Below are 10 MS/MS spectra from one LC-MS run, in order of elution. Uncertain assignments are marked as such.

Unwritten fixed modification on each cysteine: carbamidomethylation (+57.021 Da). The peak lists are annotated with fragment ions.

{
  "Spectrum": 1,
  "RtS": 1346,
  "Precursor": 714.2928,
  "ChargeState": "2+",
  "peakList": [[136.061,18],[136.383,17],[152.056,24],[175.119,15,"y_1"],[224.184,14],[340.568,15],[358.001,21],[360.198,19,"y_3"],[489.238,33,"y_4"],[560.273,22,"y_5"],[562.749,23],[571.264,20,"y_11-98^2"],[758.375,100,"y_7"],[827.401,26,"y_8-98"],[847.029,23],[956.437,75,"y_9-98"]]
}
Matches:
1) STGQES[+79.9663]PTAENAR - 0.90

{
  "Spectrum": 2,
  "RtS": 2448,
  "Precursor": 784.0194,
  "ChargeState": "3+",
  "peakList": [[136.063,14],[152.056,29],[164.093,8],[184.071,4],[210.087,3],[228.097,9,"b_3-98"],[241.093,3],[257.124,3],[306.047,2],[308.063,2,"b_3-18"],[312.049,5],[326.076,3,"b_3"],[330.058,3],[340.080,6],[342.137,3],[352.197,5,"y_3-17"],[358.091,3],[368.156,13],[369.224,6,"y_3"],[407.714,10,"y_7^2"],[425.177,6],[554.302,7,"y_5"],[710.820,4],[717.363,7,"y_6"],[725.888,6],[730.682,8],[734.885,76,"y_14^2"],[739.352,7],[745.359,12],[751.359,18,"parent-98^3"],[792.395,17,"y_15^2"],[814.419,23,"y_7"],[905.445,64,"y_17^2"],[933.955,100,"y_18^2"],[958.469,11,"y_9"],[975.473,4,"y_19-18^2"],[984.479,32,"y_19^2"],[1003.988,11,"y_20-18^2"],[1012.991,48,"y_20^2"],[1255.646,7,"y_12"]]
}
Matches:
1) S[+79.9663]GTGTGPEDGRPSLGSPYGQPPR - 0.90
2) SGT[+79.9663]GTGPEDGRPSLGSPYGQPPR - 0.10
Too few site-determining ions to place the modification firmly.

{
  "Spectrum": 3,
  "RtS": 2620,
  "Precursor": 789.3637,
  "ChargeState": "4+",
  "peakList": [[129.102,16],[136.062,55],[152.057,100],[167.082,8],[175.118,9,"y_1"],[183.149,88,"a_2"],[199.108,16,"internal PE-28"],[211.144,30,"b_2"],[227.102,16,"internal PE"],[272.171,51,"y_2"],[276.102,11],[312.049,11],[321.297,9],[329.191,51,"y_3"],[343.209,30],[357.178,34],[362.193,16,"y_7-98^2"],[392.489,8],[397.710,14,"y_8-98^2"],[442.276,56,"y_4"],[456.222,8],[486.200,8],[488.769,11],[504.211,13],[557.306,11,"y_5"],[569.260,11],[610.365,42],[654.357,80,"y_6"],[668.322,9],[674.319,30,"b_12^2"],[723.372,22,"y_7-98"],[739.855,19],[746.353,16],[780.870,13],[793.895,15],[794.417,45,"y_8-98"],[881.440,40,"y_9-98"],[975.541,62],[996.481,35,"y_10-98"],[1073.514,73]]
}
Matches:
1) PIPEAEEAQRPEPVGTSSNADSAS[+79.9663]PDLGPR - 0.90

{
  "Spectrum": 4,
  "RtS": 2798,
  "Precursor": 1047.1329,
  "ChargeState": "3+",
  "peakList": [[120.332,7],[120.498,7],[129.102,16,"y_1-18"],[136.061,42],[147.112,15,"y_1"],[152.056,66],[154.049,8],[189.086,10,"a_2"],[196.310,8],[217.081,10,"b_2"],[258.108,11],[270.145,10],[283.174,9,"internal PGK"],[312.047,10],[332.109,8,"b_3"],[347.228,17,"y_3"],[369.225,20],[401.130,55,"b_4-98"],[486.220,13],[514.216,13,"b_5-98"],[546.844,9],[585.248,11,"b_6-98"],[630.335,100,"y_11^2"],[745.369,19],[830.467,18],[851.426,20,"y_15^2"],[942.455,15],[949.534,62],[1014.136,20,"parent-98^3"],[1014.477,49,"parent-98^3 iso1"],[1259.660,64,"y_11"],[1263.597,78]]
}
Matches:
1) SEDS[+79.9663]IAGSGVEHSTPDTEPGKEESWVSIK with an M+1 precursor - 0.35
2) SEDSIAGS[+79.9663]GVEHSTPDTEPGKEESWVSIK with an M+1 precursor - 0.20
3) SEDSIAGSGVEHST[+79.9663]PDTEPGKEESWVSIK with an M+1 precursor - 0.20
4) SEDSIAGSGVEHS[+79.9663]TPDTEPGKEESWVSIK with an M+1 precursor - 0.10
Too few site-determining ions to place the modification firmly.

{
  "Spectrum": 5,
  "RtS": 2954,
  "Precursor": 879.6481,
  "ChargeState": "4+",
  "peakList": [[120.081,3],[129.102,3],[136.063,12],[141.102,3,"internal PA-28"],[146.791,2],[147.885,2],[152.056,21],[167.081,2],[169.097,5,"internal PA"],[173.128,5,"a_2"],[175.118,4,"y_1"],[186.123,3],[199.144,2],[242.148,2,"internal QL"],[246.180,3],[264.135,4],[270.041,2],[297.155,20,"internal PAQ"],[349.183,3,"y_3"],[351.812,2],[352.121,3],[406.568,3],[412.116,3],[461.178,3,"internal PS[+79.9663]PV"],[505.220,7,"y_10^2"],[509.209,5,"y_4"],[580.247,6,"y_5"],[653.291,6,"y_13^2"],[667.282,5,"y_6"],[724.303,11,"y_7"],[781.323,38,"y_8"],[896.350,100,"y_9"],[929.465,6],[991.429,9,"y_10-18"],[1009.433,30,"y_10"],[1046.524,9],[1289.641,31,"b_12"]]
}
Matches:
1) VTPTEEHVEGPLPS[+79.9663]PVTNGTSPAQLN[+0.9840]GGSACSSR with an M+1 precursor - 0.90

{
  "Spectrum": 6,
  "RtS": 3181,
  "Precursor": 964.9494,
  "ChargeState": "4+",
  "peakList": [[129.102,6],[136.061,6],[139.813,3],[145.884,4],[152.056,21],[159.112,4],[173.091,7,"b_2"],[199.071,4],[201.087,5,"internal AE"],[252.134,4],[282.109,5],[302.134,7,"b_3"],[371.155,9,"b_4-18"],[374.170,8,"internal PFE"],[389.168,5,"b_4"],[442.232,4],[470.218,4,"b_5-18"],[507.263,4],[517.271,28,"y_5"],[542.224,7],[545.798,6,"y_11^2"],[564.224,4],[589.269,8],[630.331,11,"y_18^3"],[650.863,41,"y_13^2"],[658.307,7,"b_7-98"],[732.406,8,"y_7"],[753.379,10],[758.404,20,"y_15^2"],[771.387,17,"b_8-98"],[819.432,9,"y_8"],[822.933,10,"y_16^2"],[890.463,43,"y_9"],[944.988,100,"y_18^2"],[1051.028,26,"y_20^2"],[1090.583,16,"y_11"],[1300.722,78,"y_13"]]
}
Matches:
1) TAESVT[+79.9663]SLPSQNN[+0.9840]GTTSPDPFESQPLTVASSKPSSAR - 0.55
2) TAESVTSLPSQNNGTTS[+79.9663]PDPFESQPLTVASSKPSSAR with an M+1 precursor - 0.10
3) TAESVT[+79.9663]SLPSQN[+0.9840]NGTTSPDPFESQPLTVASSKPSSAR - 0.10

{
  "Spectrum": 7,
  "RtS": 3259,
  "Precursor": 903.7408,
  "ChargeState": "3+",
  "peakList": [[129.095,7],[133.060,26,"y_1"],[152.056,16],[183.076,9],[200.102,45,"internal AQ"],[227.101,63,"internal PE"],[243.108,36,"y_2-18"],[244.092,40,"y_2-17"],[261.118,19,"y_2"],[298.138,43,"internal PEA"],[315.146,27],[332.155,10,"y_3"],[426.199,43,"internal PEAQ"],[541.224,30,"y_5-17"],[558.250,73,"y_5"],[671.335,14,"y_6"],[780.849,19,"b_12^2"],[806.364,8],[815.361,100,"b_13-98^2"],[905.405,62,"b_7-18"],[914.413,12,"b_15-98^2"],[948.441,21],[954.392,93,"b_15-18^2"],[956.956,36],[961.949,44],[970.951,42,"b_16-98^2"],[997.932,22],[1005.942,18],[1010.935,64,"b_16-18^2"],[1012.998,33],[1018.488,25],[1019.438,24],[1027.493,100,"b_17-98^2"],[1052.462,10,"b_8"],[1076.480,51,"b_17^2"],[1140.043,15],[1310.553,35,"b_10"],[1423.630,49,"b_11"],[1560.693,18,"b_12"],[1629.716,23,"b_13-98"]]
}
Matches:
1) PTYFREEEEEIHS[+79.9663]PTLLPEAQN - 0.99

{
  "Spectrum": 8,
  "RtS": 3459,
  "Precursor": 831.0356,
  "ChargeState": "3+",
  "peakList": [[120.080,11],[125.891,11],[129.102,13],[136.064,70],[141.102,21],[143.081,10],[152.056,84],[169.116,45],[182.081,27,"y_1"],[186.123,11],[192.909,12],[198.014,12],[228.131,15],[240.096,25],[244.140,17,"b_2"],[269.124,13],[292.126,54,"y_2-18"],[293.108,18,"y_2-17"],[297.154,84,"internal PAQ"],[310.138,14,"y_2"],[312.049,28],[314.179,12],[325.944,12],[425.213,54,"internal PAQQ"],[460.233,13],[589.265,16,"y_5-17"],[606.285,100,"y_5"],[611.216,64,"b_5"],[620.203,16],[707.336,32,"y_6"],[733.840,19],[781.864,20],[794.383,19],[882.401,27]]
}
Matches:
1) RSS[+79.9663]EASQCSGGSGLLNLTPAQQY - 0.35
2) RS[+79.9663]SEASQCSGGSGLLNLTPAQQY - 0.20
3) RSSEASQCSGGS[+79.9663]GLLNLTPAQQY - 0.15
4) RSSEASQCS[+79.9663]GGSGLLNLTPAQQY - 0.10
Too few site-determining ions to place the modification firmly.

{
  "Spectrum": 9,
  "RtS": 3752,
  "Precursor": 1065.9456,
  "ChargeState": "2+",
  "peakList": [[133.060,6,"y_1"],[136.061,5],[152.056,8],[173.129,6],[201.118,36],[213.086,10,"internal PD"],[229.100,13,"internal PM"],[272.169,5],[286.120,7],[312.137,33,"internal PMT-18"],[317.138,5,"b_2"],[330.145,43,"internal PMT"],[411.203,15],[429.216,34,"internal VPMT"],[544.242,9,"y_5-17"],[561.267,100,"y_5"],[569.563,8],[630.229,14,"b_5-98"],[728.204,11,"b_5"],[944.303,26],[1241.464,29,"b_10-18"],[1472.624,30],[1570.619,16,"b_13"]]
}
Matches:
1) RCS[+79.9663]EDFSPLSPDVPMTVN - 0.50
2) RCSEDFS[+79.9663]PLSPDVPMTVN - 0.10
Too few site-determining ions to place the modification firmly.

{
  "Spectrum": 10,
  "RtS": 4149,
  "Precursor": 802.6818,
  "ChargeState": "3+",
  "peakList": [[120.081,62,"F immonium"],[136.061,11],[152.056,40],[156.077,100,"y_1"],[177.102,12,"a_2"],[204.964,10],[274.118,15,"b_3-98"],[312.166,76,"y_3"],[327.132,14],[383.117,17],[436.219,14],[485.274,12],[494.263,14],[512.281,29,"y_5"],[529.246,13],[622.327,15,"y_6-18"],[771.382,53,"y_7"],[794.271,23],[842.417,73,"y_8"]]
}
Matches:
1) GFS[+79.9663]FVAITSDDESQAMQTVGVH - 0.40
2) GFSFVAITS[+79.9663]DDESQAMQTVGVH - 0.20
3) GFSFVAITSDDES[+79.9663]QAMQTVGVH - 0.15
4) GFSFVAIT[+79.9663]SDDESQAMQTVGVH - 0.15
Too few site-determining ions to place the modification firmly.

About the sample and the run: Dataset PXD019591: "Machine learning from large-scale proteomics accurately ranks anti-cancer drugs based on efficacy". Organism: Homo sapiens. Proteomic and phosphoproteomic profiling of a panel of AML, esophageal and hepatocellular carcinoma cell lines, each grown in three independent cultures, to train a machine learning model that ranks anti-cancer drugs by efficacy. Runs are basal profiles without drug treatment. Experimental condition: material: cancer cell line. The proteins underwent trypsin digestion. Instrument for these spectra: Q Exactive Plus.